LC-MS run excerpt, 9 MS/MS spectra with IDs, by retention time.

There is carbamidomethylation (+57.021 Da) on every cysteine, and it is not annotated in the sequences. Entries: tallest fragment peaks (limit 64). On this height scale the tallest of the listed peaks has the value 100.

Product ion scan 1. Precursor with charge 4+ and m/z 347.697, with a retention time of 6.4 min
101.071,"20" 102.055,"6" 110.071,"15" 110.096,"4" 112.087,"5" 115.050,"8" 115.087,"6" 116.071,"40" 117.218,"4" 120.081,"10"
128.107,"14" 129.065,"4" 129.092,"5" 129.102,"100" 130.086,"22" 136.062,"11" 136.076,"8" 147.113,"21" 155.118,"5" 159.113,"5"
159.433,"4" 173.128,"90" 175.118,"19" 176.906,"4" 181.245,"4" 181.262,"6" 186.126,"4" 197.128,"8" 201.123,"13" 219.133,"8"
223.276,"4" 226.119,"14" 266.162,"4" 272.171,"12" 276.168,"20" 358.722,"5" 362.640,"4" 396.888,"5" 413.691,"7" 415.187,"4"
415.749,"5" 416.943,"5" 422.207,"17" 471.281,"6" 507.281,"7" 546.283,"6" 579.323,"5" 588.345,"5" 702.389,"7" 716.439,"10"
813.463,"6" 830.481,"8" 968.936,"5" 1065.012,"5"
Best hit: TVGGDKNGGTRVVK - highly likely
Share of listed intensity explained: 45%
Stretches of unproven order: T1-V2, G3-K6, G8-R11
Assigned peaks: y1 (147.113) | y3^2 (173.128) | y7 (716.439) | y7^2 (358.722) | y8 (830.481) | y8^2 (415.749) | b2 (201.123) | y1-H2O (129.102) | y1-NH3 (130.086) | y8-NH3 (813.463) | y9-NH3^2 (471.281) | immonium R-NH3 (112.087)

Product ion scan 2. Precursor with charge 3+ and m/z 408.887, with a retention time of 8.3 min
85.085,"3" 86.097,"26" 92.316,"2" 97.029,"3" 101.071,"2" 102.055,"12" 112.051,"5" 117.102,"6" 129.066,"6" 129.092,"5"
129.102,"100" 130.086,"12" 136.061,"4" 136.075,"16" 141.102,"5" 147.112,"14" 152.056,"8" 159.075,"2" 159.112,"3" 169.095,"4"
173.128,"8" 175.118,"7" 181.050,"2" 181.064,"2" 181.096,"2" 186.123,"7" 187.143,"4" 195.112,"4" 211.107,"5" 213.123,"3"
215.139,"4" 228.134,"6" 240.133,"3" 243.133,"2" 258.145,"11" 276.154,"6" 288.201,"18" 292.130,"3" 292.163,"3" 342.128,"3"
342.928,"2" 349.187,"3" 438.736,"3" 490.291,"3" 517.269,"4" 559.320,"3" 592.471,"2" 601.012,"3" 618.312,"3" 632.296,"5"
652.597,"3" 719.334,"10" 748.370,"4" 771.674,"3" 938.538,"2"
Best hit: GKYKEETIEK - highly likely
Share of listed intensity explained: 56%
Stretches of unproven order: G1-K2, T7-I8
Assigned peaks: y1 (147.112) | y2 (276.154) | y4 (490.291) | y6 (748.370) | y7^2 (438.736) | b2 (186.123) | b3 (349.187) | y1-H2O (129.102) | y1-NH3 (130.086) | y2-H2O (258.145) | b2-NH3 (169.095) | immonium L/I (86.097) | immonium E (102.055) | immonium Y (136.075)

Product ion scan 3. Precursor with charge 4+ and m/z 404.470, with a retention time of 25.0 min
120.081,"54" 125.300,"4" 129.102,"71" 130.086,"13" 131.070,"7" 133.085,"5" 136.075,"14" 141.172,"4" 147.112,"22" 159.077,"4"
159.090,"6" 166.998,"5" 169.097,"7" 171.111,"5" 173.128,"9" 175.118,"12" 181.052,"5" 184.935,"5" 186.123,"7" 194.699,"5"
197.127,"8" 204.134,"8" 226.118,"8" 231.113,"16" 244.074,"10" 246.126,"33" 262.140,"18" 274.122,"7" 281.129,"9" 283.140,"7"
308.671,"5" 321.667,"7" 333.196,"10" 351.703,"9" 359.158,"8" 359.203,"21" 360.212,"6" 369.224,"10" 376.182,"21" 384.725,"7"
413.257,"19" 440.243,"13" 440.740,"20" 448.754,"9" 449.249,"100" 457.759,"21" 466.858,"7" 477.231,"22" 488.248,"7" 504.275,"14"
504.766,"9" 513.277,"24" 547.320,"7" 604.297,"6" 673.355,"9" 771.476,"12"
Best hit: ELRRQVDQLTNDK - highly likely
Share of listed intensity explained: 44%
Stretches of unproven order: E1-D7
Assigned peaks: y1 (147.112) | y2 (262.140) | y3 (376.182) | y4 (477.231) | b7^2 (449.249) | b8^2 (513.277) | y1-H2O (129.102) | y1-NH3 (130.086) | y3-NH3 (359.158) | b5-H2O^2 (333.196) | b7-H2O^2 (440.243) | b8-H2O^2 (504.275) | b8-NH3^2 (504.766)

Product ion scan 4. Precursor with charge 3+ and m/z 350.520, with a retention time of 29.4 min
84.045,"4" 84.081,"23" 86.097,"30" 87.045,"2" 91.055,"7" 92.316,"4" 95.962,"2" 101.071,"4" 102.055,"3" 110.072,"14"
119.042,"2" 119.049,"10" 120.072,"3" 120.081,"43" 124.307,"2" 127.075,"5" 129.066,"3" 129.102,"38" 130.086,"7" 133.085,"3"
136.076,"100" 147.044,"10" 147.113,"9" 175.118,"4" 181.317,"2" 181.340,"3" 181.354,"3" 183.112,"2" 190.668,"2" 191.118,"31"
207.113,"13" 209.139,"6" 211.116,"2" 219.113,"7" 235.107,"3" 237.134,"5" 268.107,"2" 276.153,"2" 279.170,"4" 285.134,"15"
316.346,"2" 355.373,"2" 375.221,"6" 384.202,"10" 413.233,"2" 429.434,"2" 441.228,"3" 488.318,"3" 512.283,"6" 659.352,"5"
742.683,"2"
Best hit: YAGVFHVEK - highly likely
Share of listed intensity explained: 67%
Stretches of unproven order: Y1-A2, G3-V4
Assigned peaks: y1 (147.113) | y2 (276.153) | y3 (375.221) | y4 (512.283) | y5 (659.352) | b2 (235.107) | y1-H2O (129.102) | y1-NH3 (130.086) | a2 (207.113) | int AG-CO (101.071) | int AG (129.066) | int HV-CO (209.139) | int HV (237.134) | int FH (285.134) | int VFH (384.202) | immonium E-H2O (84.045) | immonium K-NH3 (84.081) | immonium E (102.055) | immonium H (110.072) | immonium F (120.081) | immonium Y (136.076)

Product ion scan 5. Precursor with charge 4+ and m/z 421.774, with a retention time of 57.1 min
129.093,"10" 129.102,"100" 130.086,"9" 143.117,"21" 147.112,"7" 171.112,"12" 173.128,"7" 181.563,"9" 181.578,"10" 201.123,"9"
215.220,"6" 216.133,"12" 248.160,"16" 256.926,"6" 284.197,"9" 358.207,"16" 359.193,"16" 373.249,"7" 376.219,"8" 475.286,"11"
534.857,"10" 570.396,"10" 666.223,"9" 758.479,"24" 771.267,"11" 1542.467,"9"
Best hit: LGLKSLVSKGILVQTK - highly likely
Share of listed intensity explained: 66%
Stretches of unproven order: L1-G2, K4-K9, G10-L12
Assigned peaks: y1 (147.112) | y2 (248.160) | y3 (376.219) | y4 (475.286) | y7 (758.479) | b2 (171.112) | b3 (284.197) | y1-H2O (129.102) | y1-NH3 (130.086) | y3-H2O (358.207) | y3-NH3 (359.193) | a2 (143.117)

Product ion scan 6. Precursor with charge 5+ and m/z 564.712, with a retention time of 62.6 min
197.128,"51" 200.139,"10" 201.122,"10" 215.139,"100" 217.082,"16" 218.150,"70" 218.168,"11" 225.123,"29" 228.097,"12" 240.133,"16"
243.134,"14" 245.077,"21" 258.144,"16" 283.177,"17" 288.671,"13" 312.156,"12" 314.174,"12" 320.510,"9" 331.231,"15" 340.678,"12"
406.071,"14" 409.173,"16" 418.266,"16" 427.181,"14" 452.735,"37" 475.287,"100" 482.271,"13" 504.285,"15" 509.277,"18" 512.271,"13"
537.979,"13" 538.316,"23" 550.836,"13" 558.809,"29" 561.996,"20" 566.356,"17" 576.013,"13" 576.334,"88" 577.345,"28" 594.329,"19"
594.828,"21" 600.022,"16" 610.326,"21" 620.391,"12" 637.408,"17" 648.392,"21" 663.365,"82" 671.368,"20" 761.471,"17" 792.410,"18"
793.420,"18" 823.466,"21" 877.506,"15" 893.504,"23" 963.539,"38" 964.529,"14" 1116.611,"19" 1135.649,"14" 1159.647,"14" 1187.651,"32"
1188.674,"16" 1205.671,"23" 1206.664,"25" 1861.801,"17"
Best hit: ELSDIAHRIVAPGKGILAADESTGSIAK - highly likely
Share of listed intensity explained: 63%
Stretches of unproven order: E1-L2, S3-A11, P12-D20, A27-K28
Assigned peaks: y2 (218.150) | y3 (331.231) | y4 (418.266) | y5 (475.287) | y6 (576.334) | y6^2 (288.671) | y7 (663.365) | y8 (792.410) | b2 (243.134) | b11 (1205.671) | y2-H2O (200.139) | y2-NH3 (201.122) | b2-H2O (225.123) | b3-H2O (312.156) | b4-H2O (427.181) | b8-H2O^2 (452.735) | b9-H2O^2 (509.277) | b10-H2O (1116.611) | b10-H2O^2 (558.809) | b11-H2O (1187.651) | b11-H2O^2 (594.329) | b11-NH3^2 (594.828) | b13-H2O^2 (671.368) | b17-NH3^2 (877.506) | a2 (215.139) | int ES (217.082) | int GSI-H2O (240.133) | int DE (245.077) | int GSI (258.144) | int PGK (283.177) | y8 iso1 (793.420) | b11 iso1 (1206.664)

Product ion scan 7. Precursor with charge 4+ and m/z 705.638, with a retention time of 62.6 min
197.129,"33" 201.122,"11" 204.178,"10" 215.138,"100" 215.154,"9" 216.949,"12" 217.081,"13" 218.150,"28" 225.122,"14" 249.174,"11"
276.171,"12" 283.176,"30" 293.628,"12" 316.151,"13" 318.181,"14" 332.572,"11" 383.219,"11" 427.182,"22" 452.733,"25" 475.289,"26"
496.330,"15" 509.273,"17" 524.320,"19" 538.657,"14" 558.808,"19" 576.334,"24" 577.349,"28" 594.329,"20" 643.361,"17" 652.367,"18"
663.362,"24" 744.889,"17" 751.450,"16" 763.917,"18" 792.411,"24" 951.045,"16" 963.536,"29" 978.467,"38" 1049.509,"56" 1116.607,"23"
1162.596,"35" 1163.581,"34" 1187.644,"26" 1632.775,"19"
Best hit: ELSDIAHRIVAPGKGILAADESTGSIAK - highly likely
Share of listed intensity explained: 62%
Stretches of unproven order: E1-I16, A19-D20, G24-I26, A27-K28
Assigned peaks: y2 (218.150) | y5 (475.289) | y6 (576.334) | y7 (663.362) | y8 (792.411) | y10 (978.467) | y11 (1049.509) | y12 (1162.596) | y2-NH3 (201.122) | b2-H2O (225.122) | b4-H2O (427.182) | b8-H2O^2 (452.733) | b9-H2O^2 (509.273) | b10-H2O (1116.607) | b10-H2O^2 (558.808) | b11-H2O (1187.644) | b11-H2O^2 (594.329) | b15-H2O^2 (763.917) | a2 (215.138) | int ES (217.081) | int PGK (283.176) | int LSD (316.151)

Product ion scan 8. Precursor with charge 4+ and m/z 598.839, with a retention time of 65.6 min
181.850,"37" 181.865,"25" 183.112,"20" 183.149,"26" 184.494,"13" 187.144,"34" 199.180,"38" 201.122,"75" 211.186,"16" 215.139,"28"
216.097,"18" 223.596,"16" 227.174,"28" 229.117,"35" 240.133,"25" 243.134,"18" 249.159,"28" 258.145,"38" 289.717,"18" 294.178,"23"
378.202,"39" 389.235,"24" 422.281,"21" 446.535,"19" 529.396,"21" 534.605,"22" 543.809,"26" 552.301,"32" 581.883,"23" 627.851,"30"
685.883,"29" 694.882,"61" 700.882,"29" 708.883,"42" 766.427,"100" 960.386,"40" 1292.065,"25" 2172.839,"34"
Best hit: EVVKKHSQFIGYPITLYLEK - highly likely
Share of listed intensity explained: 33%
Stretches of unproven order: E1-V2, V3-Y12, P13-I14, T15-L16, L18-K20
Assigned peaks: y3 (389.235) | y4 (552.301) | y6 (766.427) | b2 (229.117) | b12^2 (708.883) | y2-H2O (258.145) | a2 (201.122) | int TLY (378.202)

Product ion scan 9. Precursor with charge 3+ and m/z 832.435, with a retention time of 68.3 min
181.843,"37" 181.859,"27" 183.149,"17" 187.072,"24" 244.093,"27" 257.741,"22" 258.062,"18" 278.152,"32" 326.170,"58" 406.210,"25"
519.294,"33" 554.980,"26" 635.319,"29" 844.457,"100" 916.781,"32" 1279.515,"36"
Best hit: DAGSAPLKILAQDGEGQPIDIQMK - highly likely
Share of listed intensity explained: 55%
Stretches of unproven order: D1-A2, S4-Q17, P18-D20, M23-K24
Assigned peaks: y2 (278.152) | y3 (406.210) | y4 (519.294) | y7 (844.457) | b2 (187.072) | b3 (244.093) | int PID (326.170)

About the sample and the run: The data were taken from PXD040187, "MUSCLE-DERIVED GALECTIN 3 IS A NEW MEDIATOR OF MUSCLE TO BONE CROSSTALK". Derived from Mus musculus. The study asks whether galectin-3 released by differentiating or mechanically strained muscle cells acts as a myokine that impairs osteoblast differentiation. Proteomics covered secretomes of differentiating C2C12 myoblasts and lysates of MC-3T3 osteoblast progenitors differentiated for 0 or 3 days with or without recombinant galectin-3. Cell proteins acetone-precipitated, dissolved in urea, trypsin-digested, reduced with DTT, alkylated with IAA, C18 cleanup; C18 Hypersil Gold 90 min gradient; Q Exactive DDA top7, CID with ion-trap fragment spectra; spectral counting. Peptides were produced with trypsin as the protease. Which instrument? Q Exactive.